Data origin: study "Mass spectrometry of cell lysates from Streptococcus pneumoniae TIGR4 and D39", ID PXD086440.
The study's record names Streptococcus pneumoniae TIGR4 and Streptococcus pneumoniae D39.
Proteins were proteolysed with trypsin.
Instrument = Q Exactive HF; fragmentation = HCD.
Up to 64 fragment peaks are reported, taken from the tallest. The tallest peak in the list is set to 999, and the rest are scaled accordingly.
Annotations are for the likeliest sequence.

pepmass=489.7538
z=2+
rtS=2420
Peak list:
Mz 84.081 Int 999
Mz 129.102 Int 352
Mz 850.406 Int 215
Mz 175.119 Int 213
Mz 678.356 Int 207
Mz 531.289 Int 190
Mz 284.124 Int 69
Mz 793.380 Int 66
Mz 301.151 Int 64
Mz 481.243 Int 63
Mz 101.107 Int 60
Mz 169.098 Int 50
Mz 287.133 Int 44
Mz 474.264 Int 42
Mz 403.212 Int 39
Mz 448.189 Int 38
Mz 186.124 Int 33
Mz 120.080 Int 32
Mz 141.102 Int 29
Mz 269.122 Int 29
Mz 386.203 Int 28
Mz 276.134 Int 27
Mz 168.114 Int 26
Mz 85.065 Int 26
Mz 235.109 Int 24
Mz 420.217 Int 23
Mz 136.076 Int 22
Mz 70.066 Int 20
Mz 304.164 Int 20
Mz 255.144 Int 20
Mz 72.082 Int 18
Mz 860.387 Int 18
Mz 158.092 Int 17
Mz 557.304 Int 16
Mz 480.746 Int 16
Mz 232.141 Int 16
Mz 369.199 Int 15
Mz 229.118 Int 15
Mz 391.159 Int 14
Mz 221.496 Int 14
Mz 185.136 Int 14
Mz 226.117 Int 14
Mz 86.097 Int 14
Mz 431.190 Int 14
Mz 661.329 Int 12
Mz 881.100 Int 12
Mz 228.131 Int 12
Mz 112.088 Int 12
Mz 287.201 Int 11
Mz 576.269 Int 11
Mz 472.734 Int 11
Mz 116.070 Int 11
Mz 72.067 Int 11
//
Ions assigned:
y1 +R	175.119
y2 +E	304.164
y4 +AV	474.264
y5 +G	531.289
y6 +F	678.356
y7 +D	793.380
y8 +G	850.406
b2 +KG	186.124
b3 +D	301.151
b6 +FGA	576.269
y1-NH3	158.092
y2-NH3	287.133
y3-NH3	386.203
y6-NH3	661.329
b2-H2O	168.114
b2-NH3	169.098
b3-NH3	284.124
b4-NH3	431.190
a1	101.107
precursor-H2O 2+	480.746
precursor-NH3 2+	481.243
VE internal	229.118
FGA internal	276.134
DFGA internal	391.159
immonium V	72.082
immonium K-NH3	84.081
immonium R-NH3	112.088
immonium F	120.080
Leading candidate: KGDFGAVER - secure, 99%
Molecular formula: C42H67N13O14
Theoretical neutral mass: 977.4930 Da
Intensity explained: 76%
Cleavages seen: 8 of 8
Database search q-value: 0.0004
Organism: Streptococcus pneumoniae
Measured neutral mass: 977.493 Da
Residues the ladder does not order: none